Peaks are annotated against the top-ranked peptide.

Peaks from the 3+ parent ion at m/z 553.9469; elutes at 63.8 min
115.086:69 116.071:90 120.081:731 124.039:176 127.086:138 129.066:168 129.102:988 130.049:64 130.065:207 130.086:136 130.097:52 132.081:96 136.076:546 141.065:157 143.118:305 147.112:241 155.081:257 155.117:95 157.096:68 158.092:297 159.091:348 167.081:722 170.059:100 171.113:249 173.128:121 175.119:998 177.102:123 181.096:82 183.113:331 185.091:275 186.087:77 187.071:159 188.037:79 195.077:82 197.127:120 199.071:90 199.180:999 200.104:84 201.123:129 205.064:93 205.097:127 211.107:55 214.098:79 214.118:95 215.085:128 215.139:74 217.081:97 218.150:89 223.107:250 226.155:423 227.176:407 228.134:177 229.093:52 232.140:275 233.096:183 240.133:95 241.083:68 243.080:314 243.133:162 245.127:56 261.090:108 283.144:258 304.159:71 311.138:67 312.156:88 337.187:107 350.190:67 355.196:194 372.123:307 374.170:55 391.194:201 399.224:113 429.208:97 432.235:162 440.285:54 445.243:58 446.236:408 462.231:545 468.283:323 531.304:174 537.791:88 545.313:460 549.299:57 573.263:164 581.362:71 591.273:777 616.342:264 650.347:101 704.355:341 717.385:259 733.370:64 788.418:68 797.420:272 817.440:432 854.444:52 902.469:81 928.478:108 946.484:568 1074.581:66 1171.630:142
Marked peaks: 158.09 (y_1-NH3+), 175.12 (y_1+), 223.11 (y_4-NH3++), 233.10 (a_2+), 243.08 (b_2-H2O+), 261.09 (b_2+), 304.16 (y_2+), 337.19 (PKE-H2O internal), 355.20 (PKE internal), 372.12 (b_3-H2O+), 374.17 (y_3-NH3+), 391.19 (y_3+), 462.23 (y_4+), 468.28 (PKEL internal), 537.79 (y_9++), 573.26 (y_5-H2O+), 581.36 (PKELI internal), 591.27 (y_5+), 704.36 (y_6+), 817.44 (y_7+), 928.48 (y_8-H2O+), 946.48 (y_8+), 1074.58 (y_9+), 1171.63 (y_10+)
Best candidate: EMEVPKELIEASER, probability 0.99
Modified residues: none | Chemical formula: C70H118N18O26S | Theoretical neutral mass: 1658.8185 Da | Precursor mass error: +0.2 ppm | Explained intensity: 32% | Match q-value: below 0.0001 | Source protein: HPr kinase/phosphorylase (hprK, A0A0B6AQM2) | Position in protein: 91-104 | Precursor neutral mass: 1658.819 Da | Residues whose order the peaks leave open: E1-M2, E3-V4

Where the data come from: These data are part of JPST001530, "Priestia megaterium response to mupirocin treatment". Organism: Priestia megaterium NBRC 15308 = ATCC 14581. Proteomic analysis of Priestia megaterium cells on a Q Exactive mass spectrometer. Recorded for this sample: strain: NBRC 15308 (ATCC 14581). Digestion enzyme: trypsin. These spectra were measured on Q Exactive.